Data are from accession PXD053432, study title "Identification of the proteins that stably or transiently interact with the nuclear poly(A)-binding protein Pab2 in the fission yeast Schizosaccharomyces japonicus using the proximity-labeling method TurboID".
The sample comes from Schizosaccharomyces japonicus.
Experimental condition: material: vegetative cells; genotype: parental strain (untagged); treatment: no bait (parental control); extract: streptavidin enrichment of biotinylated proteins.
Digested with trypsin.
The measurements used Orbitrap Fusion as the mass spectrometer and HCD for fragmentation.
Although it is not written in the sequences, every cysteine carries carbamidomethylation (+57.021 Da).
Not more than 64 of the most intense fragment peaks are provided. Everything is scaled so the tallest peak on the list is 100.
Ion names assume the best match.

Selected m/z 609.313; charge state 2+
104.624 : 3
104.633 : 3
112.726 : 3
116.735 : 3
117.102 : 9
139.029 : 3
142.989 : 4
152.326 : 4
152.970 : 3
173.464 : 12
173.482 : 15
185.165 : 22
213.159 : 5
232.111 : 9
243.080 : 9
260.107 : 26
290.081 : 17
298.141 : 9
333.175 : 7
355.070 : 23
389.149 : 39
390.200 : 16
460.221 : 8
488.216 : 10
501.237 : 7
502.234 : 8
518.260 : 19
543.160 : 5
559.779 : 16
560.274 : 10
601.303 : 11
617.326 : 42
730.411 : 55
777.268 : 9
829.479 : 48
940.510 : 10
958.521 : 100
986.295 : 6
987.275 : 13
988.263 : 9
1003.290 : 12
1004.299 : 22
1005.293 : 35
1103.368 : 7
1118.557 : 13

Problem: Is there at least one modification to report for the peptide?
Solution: No, none.

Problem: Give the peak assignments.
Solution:
y3+: 333.18
y4+: 390.20
y5+: 518.26
y6+: 617.33
y7+: 730.41
y8+: 829.48
y9+: 958.52
y10+: 1118.56
y10++: 559.78
b2+: 260.11
b3+: 389.15
b4+: 488.22
b5+: 601.30
y5-NH3+: 501.24
y9-H2O+: 940.51
a2+: 232.11
a4+: 460.22
internal VI-CO: 185.17
internal VI: 213.16
internal CE: 290.08
internal CEVI: 502.23

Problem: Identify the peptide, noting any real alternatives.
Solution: VCEVIVQGEGK - 99%

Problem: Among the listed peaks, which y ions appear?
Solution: y3, y4, y5, y6, y7, y8, y9 and y10.

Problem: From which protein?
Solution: Phosphotransferase (hxk1, B6K6J9), residues 98 to 108.

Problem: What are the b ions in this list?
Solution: b2, b3, b4 and b5.